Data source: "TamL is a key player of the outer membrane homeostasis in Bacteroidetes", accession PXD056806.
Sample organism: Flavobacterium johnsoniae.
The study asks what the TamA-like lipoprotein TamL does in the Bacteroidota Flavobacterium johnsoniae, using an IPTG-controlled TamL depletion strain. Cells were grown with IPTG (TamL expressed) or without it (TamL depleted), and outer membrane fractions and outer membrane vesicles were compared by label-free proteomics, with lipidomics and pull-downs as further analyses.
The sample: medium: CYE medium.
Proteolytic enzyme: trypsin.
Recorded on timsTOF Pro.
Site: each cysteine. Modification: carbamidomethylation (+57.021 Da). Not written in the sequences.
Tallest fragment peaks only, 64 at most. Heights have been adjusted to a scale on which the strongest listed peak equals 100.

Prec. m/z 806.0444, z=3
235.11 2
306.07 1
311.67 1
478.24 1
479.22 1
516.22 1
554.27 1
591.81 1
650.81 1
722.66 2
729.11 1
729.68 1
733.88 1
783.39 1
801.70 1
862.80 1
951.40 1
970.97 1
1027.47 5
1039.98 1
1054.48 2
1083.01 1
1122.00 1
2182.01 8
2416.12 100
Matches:
1. AYKDENNDVWLFRPDENYK [60%]
Measured neutral mass: 2415.111 Da
Ions assigned:
b(2) 235.11
b(4) 478.24
b(9)-H2O++ 516.22
y(11)++ 733.88
y(16)++ 1027.47
y(17)-NH3++ 1083.01
y(17) 2182.01
prec 2416.12